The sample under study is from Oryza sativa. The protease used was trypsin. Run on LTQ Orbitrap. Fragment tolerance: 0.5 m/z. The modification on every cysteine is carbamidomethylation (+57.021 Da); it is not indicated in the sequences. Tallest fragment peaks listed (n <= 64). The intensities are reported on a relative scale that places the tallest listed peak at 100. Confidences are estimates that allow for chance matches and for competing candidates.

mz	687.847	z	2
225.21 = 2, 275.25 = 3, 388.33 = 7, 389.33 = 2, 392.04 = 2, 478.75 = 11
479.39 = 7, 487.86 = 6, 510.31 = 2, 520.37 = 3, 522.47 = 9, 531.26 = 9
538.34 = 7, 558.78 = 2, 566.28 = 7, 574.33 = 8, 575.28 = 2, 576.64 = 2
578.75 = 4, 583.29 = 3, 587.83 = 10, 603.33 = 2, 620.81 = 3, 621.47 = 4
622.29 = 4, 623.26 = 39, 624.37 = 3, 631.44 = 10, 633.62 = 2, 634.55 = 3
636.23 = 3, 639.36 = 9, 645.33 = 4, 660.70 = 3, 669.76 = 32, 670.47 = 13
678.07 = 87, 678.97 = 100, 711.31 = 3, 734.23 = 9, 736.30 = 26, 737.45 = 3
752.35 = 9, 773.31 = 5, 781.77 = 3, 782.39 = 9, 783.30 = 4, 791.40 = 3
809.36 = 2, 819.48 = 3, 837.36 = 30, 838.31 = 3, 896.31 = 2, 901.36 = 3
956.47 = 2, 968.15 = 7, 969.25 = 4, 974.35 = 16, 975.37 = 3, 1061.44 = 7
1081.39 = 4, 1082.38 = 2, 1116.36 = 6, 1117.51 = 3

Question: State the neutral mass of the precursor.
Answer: Neutral mass: 1373.679 Da; formula: (m/z − 1.00728) × 2.

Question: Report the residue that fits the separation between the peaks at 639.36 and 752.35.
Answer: The gap equals 112.99 and corresponds to leucine or isoleucine (L/I), which has a residue mass of 113.08.

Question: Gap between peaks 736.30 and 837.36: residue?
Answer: Difference 101.06, in line with threonine (T) (residue mass 101.05).

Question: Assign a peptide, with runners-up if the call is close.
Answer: LSLSHTLGSSGCR
Est. probability: 0.99

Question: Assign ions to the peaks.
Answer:
| m/z | ion |
|---|---|
| 392.04 | y3 |
| 566.28 | y5 |
| 623.26 | y6 |
| 736.30 | y7 |
| 837.36 | y8 |
| 974.35 | y9 |
| 1061.44 | y10 |
| 531.26 | y10^2+ |
| 587.83 | y11^2+ |
| 631.44 | y12^2+ |
| 538.34 | b5 |
| 639.36 | b6 |
| 752.35 | b7 |
| 809.36 | b8 |
| 896.31 | b9 |
| 819.48 | y8-H2O |
| 956.47 | y9-H2O |
| 478.75 | y9-H2O^2+ |
| 522.47 | y10-H2O^2+ |
| 520.37 | b5-H2O |
| 734.23 | b7-H2O |
| 791.40 | b8-H2O |
| 510.31 | a5 |
| 678.97 | parent-H2O^2+ |
| 624.37 | y6 iso1 |
| 737.45 | y7 iso1 |
| 838.31 | y8 iso1 |
| 975.37 | y9 iso1 |

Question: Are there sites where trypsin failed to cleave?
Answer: No.

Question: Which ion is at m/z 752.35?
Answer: m/z 752.35 is due to b7, that is, the first 7 residues (LSLSHTL), charge 1+.

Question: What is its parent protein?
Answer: Outer envelope pore protein 24, chloroplastic (OEP24, Q75IQ4), residues 120 to 132.